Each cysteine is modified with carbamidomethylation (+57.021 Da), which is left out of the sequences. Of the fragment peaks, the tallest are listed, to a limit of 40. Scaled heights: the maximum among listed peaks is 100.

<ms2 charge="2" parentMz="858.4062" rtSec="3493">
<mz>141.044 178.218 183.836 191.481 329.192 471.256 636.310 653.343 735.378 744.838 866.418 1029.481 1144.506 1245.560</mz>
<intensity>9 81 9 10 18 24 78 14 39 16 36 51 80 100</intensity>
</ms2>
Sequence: IDK[GG]TDYMVGSYGPR
Confidence in the match: near certain, 99%
Chemical formula: C74H114N20O25S | Calculated monoisotopic mass: 1714.7985 Da | Precursor mass error: -0.4 ppm | Cleavages seen: 7 of 13 | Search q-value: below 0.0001 | Species: Homo sapiens | Neutral mass: 1714.798 Da
Assignments:
mz,ion
329.19,y3
471.26,b3
636.31,y6
735.38,y7
866.42,y8
1029.48,y9
1144.51,y10
1245.56,y11

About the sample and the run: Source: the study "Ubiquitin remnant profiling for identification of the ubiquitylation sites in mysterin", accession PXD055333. Source species: Homo sapiens. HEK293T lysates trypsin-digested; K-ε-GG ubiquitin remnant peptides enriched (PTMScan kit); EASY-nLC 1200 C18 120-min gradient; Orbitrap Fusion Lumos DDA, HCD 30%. The sample: strain: HEK293T; material: cells; genotype: mysterin ATPase mutant (K2426A/K2775A) overexpression; extract: K-ε-GG ubiquitin remnant peptide enrichment. Protease: trypsin. Tandem mass spectra were obtained on Orbitrap Fusion Lumos by means of HCD fragmentation.